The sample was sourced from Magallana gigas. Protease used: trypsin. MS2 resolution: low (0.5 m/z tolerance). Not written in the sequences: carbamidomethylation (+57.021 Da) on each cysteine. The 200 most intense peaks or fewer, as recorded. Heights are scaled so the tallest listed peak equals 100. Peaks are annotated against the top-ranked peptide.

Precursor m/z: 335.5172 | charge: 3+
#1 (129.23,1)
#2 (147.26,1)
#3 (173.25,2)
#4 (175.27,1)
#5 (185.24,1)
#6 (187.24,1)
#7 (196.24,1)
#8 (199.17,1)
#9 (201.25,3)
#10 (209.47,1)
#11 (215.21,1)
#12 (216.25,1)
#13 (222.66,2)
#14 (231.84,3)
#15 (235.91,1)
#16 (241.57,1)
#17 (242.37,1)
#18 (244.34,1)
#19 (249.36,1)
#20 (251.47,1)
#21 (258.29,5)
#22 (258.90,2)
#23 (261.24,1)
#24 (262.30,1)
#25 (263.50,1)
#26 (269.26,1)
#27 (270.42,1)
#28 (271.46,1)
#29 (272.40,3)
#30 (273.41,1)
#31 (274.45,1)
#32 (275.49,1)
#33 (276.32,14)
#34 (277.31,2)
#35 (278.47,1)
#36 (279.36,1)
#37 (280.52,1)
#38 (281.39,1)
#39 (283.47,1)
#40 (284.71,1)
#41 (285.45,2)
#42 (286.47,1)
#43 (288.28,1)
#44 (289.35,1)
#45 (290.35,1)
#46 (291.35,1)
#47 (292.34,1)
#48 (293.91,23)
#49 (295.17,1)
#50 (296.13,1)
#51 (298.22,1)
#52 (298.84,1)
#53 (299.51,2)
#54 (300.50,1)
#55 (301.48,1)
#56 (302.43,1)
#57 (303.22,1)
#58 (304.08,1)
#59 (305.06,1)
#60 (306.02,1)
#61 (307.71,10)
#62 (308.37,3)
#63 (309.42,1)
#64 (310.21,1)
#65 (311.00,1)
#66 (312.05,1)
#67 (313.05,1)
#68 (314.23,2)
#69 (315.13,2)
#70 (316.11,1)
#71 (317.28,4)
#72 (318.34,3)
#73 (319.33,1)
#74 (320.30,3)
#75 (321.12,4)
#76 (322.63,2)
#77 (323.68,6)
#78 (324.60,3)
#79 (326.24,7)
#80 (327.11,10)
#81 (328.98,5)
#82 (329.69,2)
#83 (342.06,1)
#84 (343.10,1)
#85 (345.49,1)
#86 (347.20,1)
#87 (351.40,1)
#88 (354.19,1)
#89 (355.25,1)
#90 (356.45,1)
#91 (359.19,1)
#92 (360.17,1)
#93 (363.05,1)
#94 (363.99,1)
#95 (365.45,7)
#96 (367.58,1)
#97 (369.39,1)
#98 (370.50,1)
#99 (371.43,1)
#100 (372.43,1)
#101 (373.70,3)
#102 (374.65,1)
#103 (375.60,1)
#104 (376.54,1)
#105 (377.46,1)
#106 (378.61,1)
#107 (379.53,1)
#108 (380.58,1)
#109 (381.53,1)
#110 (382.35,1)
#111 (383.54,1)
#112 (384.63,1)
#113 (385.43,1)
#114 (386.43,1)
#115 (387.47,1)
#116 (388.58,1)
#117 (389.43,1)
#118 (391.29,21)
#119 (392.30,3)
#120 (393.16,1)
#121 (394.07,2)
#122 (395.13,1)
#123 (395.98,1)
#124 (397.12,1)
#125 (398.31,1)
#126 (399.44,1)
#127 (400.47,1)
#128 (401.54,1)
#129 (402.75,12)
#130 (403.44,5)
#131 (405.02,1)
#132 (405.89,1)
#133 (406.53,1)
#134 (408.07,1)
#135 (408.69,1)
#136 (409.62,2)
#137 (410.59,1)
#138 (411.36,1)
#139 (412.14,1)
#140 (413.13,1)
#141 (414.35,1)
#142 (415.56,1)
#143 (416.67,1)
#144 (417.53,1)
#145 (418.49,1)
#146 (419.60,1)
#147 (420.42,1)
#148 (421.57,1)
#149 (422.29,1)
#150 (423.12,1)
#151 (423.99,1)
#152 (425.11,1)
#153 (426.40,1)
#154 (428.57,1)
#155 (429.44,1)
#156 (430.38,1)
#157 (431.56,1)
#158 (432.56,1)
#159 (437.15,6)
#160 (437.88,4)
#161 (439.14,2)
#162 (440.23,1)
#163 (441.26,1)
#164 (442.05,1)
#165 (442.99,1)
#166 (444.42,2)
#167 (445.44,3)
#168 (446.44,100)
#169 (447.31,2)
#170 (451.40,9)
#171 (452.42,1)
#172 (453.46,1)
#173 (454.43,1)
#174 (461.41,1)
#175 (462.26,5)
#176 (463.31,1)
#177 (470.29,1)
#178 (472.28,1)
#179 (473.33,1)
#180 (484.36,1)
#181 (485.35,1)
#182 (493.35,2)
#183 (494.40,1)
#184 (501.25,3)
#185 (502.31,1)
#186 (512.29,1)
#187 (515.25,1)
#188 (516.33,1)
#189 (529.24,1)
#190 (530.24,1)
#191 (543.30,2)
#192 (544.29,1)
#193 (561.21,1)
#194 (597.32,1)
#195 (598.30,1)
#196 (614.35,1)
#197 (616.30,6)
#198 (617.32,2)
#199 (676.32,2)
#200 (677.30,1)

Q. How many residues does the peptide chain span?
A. Peptide length = 9 residues.

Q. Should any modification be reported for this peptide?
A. No, nothing to report.

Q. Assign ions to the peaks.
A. y2+ +TR = 276.32, y3+ +D = 391.29, y4+ +A = 462.26, y4++ = 231.84, y7++ +KDV = 402.75, y8++ +S = 446.44, b2+ +IS = 201.25, b6++ = 307.71, b7++ +D = 365.45, y2-H2O+ = 258.29, y3+ M+1 = 392.30, y4+ M+1 = 463.31

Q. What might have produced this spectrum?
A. ISKDVADTR
Confidence: 99%